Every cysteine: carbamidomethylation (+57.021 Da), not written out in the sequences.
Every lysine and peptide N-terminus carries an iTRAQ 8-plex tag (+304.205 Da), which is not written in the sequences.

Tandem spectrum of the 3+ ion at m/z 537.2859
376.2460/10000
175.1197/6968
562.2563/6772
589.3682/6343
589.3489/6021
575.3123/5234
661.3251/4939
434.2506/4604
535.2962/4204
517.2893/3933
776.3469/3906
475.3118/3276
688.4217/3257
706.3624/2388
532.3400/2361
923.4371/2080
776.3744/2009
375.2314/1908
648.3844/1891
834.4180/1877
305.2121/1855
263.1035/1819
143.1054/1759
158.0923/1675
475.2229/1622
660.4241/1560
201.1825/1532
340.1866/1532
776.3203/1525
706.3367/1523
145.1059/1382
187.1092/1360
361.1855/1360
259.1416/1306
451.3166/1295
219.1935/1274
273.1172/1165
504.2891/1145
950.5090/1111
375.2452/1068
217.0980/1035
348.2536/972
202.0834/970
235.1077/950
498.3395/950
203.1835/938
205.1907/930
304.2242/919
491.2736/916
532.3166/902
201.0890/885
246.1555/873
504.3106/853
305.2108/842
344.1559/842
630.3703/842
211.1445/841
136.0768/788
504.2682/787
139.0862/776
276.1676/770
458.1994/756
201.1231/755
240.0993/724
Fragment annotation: [(175.1197, "y1"), (276.1676, "y2"), (375.2314, "y3"), (504.2682, "y4"), (575.3123, "y5"), (706.3624, "y6"), (834.4180, "y7"), (434.2506, "b1"), (535.2962, "b2"), (648.3844, "b3"), (158.0923, "y1-NH3"), (259.1416, "y2-NH3"), (517.2893, "b2-H2O"), (630.3703, "b3-H2O"), (305.2108, "tag ion")]
Possible identities:
1. ETLQQMAEVTR: high, 99%
Calculated mass: 1608.8448 Da; Error: -5.5 ppm; Intensity explained: 29%; Cleavages seen: 10 of 10; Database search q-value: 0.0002; Protein: Glucosidase 2 subunit beta (PRKCSH, A0ABI7ZR54); Protein's organism: Felis catus; Precursor neutral mass: 1608.836 Da

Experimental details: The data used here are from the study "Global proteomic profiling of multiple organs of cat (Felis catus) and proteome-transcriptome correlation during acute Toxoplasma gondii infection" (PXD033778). The sample was taken from Felis catus. Sample conditions: time: 7 days post-infection. Cleaved with trypsin. What were the spectra measured on? TripleTOF 5600.